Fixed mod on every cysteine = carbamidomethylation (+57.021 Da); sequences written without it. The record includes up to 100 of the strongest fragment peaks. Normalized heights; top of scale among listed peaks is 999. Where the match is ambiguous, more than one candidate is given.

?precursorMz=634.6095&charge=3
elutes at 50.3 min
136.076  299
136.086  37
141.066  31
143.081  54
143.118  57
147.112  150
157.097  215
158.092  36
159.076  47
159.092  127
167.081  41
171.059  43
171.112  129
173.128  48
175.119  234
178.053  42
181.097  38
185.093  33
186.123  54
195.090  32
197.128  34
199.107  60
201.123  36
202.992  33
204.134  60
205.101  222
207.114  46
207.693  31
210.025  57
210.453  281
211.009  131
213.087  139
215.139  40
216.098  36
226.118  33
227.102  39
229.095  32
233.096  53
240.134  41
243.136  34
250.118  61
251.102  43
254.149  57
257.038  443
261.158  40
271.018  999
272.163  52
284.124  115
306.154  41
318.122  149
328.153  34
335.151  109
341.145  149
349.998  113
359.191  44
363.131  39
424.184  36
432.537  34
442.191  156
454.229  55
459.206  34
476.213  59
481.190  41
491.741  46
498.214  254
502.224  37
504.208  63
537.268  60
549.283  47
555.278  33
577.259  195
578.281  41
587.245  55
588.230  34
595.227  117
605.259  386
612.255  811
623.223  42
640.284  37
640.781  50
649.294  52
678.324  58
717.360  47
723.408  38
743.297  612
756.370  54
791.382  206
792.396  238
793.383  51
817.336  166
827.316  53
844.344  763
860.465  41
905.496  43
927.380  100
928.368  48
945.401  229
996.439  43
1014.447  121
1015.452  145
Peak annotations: y1 +R = 175.119 | y2 +C = 335.151 | y3 +Y = 498.214 | y4 +N = 612.255 | y5 +M = 743.297 | y6 +T = 844.344 | y8 +GL = 1014.447 | y11(2+) +PN[+0.9840]A = 649.294 | b2 +TP = 199.107 | b3 +E = 328.153 | b4 +N = 442.191 | b5 +Y = 605.259 | b7 +PN[+0.9840] = 817.336 | b9 +AG = 945.401 | y1-17 = 158.092 | y2-17 = 318.122 | y3-17 = 481.190 | y4-17 = 595.227 | y6-17 = 827.316 | y8-18 = 996.439 | y11-18(2+) = 640.284 | y11-17(2+) = 640.781 | b2-18 = 181.097 | b4-18 = 424.184 | b5-18 = 587.245 | b5-17 = 588.230 | b9-18 = 927.380 | b9-17 = 928.368 | a2 = 171.112 | a5 = 577.259 | internal PN[+0.9840]-28 = 185.093 | internal LT-18 = 197.128 | internal TM-28 = 205.101 | internal PN[+0.9840] = 213.087 | internal LT = 215.139 | internal PE = 227.102 | internal TM = 233.096 | internal PN[+0.9840]A = 284.124 | internal PEN = 341.145 | internal PN[+0.9840]AGL = 454.229 | internal PENY = 504.208 | internal PN[+0.9840]AGLT = 555.278 | immonium Y = 136.076 | y8+i = 1015.452
Best candidate: TPENYPN[+0.9840]AGLTMNYCR
Assignment confidence: secure, 98%
Chemical formula: C80H120N22O28S2
Calculated mass: 1900.8084 Da
Error: -0.9 ppm
Share of listed intensity explained: 57%
Bond coverage: 13 of 15
Protein match: Plasminogen (PLG, P00747)
Neutral mass: 1900.807 Da
Residues whose order the peaks leave open: T1-P2, P6-N7

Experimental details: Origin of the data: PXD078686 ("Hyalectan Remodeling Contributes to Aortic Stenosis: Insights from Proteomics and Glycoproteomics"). Derived from Homo sapiens. Conditions of this sample: material: aortic valve leaflet; extract: 4 M guanidine hydrochloride extract (core matrisome), deglycosylated. Proteolytic enzyme: trypsin. Instrument and fragmentation method: Q Exactive HF, HCD.